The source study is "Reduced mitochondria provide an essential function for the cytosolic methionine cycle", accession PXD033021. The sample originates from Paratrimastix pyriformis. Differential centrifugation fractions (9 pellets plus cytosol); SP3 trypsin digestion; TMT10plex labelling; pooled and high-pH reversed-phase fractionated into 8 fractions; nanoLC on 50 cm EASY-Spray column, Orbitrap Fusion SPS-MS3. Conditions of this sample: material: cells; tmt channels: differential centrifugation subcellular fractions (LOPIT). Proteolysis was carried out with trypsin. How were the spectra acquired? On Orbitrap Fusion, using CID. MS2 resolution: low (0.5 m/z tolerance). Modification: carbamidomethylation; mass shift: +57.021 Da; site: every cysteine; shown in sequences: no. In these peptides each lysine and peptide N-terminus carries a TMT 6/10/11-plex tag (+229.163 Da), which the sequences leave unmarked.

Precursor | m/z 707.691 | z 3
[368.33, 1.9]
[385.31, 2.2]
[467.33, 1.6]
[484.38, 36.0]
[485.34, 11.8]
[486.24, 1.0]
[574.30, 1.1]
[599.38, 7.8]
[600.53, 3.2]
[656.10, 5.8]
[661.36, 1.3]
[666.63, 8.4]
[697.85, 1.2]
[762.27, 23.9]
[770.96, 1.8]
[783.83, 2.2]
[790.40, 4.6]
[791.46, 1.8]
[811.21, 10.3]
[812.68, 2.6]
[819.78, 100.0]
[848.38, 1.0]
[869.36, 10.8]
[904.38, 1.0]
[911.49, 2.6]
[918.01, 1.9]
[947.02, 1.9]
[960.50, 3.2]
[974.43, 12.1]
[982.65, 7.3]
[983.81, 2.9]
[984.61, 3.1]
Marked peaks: 385.31 -> y3, 484.38 -> y4, 599.38 -> y5, 666.63 -> y11²⁺, 574.30 -> b3, 661.36 -> b4, 790.40 -> b5, 656.10 -> b9²⁺, 762.27 -> b11²⁺, 819.78 -> b12²⁺, 869.36 -> b13²⁺, 974.43 -> b7-NH3 or b15²⁺, 485.34 -> y4 M+1, 600.53 -> y5 M+1, 791.46 -> b5 M+1
Proposed sequence: ASWSENSYRPDDVPLR
Reliability: secure
PTMs: only the fixed ones; Calculated monoisotopic mass: 2120.0490 Da; Protein: CRE-TAG-53 protein (PAPYR_2922, A0ABQ8UND7); Protein positions: 242-257; Taxon: Paratrimastix pyriformis; Observed mass: 2120.051 Da